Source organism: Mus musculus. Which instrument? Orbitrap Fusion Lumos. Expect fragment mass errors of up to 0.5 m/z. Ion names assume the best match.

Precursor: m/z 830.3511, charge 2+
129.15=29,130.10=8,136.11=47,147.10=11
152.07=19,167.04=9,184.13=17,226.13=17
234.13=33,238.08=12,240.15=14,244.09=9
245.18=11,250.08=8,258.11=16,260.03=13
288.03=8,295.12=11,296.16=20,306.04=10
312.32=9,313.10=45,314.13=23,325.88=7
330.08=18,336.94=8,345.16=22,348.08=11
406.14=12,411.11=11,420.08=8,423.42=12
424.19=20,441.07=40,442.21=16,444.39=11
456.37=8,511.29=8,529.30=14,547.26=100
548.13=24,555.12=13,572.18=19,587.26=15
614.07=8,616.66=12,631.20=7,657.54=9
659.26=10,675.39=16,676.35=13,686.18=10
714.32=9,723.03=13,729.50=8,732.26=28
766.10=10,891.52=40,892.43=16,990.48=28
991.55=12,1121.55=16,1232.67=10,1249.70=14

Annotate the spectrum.
547.26 (y5), 313.10 (b3-H3PO4), 891.52 (y8), 441.07 (b4-H3PO4), 234.13 (y2), 129.15 (y1-H2O), 990.48 (y9), 548.13 (y5 13C), 345.16 (y3-H2O), 572.18 (b5-H3PO4), 184.13 (b2-H3PO4), 1121.55 (y10), 892.43 (y8 13C), 675.39 (y6), 442.21 (b4-H3PO4 13C), 1249.70 (y11), 529.30 (y5-H2O), 991.55 (y9 13C), 411.11 (b3), 147.10 (y1)

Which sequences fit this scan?
S[+79.9663]NEQMVSEKPSESK
ID confidence: 0.99

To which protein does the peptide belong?
Calpastatin (Cast, P51125), residues 165 to 178.

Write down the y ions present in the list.
y1, y2, y5, y6, y8, y9, y10 and y11.